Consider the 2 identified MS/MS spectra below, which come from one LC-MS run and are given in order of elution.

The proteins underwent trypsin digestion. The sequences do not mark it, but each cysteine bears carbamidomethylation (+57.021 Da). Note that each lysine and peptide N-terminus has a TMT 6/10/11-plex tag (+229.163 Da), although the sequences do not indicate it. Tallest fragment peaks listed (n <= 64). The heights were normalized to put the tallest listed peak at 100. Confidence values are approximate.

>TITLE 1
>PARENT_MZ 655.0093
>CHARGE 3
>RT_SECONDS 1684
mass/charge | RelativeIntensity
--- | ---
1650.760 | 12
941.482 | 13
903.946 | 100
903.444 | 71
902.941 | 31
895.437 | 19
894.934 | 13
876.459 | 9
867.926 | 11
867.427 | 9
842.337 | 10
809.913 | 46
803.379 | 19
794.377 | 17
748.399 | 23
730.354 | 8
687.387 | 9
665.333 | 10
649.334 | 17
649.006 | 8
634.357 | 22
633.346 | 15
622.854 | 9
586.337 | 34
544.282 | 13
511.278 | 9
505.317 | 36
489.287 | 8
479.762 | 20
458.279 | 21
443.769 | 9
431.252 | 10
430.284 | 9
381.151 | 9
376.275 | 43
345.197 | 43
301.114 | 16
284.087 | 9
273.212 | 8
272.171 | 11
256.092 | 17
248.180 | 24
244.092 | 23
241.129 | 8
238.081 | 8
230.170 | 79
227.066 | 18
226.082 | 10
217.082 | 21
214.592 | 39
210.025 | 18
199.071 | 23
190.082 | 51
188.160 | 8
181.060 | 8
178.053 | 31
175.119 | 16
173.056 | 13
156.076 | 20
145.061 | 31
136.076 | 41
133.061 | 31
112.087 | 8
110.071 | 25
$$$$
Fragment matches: 112.087 is R-NH3 immonium, 230.170 is intact tag, 345.197 is b1, 376.275 is y1, 430.284 is a2, 458.279 is b2, 479.762 is b6++, 505.317 is y2, 544.282 is b7++, 586.337 is b3, 634.357 is y3, 649.006 is p-H2O+++, 649.334 is p-NH3+++, 665.333 is b9++, 687.387 is b4, 748.399 is y4, 794.377 is b11++, 809.913 is y11++, 876.459 is y5, 941.482 is b6-NH3
Interpretation: DLQTRDEQNEEK
Chance of being right: 0.99

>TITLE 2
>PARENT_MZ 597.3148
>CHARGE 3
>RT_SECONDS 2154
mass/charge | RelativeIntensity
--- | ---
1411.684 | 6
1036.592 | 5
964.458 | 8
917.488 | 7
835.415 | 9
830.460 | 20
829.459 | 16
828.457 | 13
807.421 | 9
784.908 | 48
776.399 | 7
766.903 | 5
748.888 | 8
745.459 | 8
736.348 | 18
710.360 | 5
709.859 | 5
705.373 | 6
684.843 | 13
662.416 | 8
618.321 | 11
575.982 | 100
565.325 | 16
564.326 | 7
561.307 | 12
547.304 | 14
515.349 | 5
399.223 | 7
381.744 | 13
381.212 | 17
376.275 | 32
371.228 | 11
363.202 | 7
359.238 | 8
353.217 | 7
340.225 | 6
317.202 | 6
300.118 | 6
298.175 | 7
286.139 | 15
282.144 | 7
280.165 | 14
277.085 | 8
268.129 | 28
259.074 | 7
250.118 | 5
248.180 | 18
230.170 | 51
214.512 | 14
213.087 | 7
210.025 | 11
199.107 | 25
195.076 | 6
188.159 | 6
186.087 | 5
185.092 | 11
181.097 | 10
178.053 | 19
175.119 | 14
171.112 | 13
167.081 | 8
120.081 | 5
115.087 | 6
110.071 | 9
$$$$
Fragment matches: 120.081 is F immonium, 230.170 is intact tag, 317.202 is b1, 340.225 is y3++, 376.275 is y1, 515.349 is y2-NH3, 547.304 is y7-H2O++, 575.982 is p-CH4SO+++, 662.416 is y3-NH3, 736.348 is b5, 807.421 is a6, 835.415 is b6, 964.458 is b7
Interpretation: STCTGVEM[+15.9949]FRK
Chance of being right: 0.90